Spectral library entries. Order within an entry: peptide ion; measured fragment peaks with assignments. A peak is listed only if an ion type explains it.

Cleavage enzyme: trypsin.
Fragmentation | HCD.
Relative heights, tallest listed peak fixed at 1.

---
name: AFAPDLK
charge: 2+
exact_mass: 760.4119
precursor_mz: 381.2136
mass_to_charge: [70.07, 84.08, 86.10, 101.11, 120.08, 129.10, 130.09, 141.10, 147.11, 169.10, 185.09, 191.12, 213.09, 219.11, 236.64, 242.19, 260.20, 284.12, 326.17, 375.22, 397.21, 454.27, 472.28, 525.30, 543.31, 690.38]
relInt: [0.13, 0.06, 0.04, 0.02, 1.00, 0.13, 0.04, 0.05, 0.16, 0.04, 0.03, 0.74, 0.23, 0.26, 0.03, 0.04, 0.31, 0.17, 0.07, 0.05, 0.04, 0.02, 0.17, 0.02, 0.14, 0.01]
assignment: ["imm. P", "imm. K-NH3", "imm. L/I", "imm. K", "imm. F", "y1-H2O", "y1-NH3", "internal AP-CO", "y1", "internal AP", "internal PD-CO", "a2", "internal PD", "b2", "y4++", "y2-H2O", "y2", "internal APD", "internal PDL", "y3", "internal APDL", "y4-H2O", "y4", "y5-H2O", "y5", "y6"]
Probability correct: 0.99